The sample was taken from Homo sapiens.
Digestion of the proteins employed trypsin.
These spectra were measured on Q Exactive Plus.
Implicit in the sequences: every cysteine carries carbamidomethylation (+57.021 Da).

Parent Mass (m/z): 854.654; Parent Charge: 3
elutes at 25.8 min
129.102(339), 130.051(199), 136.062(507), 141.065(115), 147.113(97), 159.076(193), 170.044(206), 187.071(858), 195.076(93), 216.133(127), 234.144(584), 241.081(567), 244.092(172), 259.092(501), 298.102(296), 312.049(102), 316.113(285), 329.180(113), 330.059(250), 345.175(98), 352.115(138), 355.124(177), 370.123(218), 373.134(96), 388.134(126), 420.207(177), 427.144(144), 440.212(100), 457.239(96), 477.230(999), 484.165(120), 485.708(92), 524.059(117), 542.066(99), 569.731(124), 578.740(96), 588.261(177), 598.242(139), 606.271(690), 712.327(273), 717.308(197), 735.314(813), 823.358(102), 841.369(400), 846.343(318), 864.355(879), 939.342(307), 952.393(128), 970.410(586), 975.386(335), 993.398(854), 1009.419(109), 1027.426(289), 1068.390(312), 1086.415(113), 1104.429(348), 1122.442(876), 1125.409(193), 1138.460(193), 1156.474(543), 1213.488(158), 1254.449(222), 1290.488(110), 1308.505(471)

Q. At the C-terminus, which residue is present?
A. K (lysine).

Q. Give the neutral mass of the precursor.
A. 2560.940 Da, from (m/z − 1.00728) × 3.

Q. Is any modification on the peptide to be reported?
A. Modified: yes (phosphorylation on S6).

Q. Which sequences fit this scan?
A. KAEQGS[Phospho]EEEGEGEEEEEEGGESK (very high, 99%)

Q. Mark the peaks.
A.
129.102 → y1-H2O
147.113 → y1
159.076 → int. EG-CO
187.071 → int. EG
216.133 → y2-H2O
234.144 → y2
241.081 → int. EE-H2O
244.092 → int. GEG
259.092 → int. EE
298.102 → int. EEG-H2O
316.113 → int. EEG
329.180 → b3
345.175 → y3-H2O
370.123 → int. EEE-H2O
373.134 → int. EGEG
388.134 → int. EEE
420.207 → y4
440.212 → b4-NH3
457.239 → b4
477.230 → y5
485.708 → b9-H3PO4²⁺
578.740 → b11-H3PO4²⁺
588.261 → y6-H2O
606.271 → y6
712.327 → b7-H3PO4
717.308 → y7-H2O
735.314 → y7
841.369 → b8-H3PO4
846.343 → y8-H2O
864.355 → y8
939.342 → b8
970.410 → b9-H3PO4
975.386 → y9-H2O
993.398 → y9
1027.426 → b10-H3PO4
1068.390 → b9
1104.429 → y10-H2O
1122.442 → y10
1125.409 → b10
1156.474 → b11-H3PO4
1213.488 → b12-H3PO4
1254.449 → b11
1290.488 → y12-H2O
1308.505 → y12